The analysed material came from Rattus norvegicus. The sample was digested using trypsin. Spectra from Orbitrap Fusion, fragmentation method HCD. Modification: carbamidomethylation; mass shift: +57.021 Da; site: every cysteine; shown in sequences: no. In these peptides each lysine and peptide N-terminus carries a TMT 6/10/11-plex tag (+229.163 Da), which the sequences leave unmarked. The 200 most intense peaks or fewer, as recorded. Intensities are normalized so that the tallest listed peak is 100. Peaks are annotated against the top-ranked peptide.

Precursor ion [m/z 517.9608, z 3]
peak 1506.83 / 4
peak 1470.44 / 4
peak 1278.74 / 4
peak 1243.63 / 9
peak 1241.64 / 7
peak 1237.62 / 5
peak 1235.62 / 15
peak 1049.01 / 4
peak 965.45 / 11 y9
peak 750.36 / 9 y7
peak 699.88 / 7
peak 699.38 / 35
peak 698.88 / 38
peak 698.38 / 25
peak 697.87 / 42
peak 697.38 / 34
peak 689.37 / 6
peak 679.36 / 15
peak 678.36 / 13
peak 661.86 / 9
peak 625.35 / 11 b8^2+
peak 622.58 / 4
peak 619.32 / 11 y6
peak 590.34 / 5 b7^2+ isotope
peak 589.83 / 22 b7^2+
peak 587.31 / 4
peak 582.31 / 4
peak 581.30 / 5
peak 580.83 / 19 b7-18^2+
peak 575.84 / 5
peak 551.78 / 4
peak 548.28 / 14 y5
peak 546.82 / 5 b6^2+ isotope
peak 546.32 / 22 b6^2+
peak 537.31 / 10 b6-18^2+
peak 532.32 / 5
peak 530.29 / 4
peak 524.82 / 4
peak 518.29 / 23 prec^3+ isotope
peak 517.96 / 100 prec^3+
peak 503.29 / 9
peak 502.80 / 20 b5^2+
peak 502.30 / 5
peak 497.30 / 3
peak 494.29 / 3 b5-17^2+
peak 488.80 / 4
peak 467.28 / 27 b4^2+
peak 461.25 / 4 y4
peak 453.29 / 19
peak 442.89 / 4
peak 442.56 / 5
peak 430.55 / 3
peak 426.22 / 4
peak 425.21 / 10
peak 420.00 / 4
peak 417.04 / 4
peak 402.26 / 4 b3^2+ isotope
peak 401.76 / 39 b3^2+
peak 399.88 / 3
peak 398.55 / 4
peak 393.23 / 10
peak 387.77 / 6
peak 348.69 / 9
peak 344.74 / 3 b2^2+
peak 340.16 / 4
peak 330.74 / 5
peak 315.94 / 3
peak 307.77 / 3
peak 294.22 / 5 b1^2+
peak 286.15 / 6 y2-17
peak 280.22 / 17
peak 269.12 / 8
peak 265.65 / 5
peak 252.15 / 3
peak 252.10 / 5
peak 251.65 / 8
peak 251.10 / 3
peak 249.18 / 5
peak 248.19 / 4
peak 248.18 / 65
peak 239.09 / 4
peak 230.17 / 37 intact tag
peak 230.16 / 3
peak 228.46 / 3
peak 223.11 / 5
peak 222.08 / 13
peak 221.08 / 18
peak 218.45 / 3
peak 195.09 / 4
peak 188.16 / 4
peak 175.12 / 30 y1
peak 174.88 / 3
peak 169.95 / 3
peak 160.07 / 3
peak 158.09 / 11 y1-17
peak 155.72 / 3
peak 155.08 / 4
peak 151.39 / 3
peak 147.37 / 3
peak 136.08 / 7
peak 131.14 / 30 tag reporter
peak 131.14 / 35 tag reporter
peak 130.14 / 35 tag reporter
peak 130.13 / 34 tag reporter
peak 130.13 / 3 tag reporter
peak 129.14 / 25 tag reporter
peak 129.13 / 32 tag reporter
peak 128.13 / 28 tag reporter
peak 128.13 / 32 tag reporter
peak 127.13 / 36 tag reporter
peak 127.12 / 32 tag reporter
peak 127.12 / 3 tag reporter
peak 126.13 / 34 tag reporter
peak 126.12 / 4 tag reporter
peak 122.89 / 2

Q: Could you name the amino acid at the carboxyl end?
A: That is arginine (R).

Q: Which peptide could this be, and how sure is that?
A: KTNMASSAQR [99%]

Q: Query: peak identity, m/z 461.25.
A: The signal at m/z 461.25 corresponds to y4, namely the last 4 residues (SAQR), charge 1+.

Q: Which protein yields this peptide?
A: Centrin 2 (Cetn2, G3V9W0), residues 170 to 179.

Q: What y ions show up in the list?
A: y1, y4, y5, y6, y7 and y9.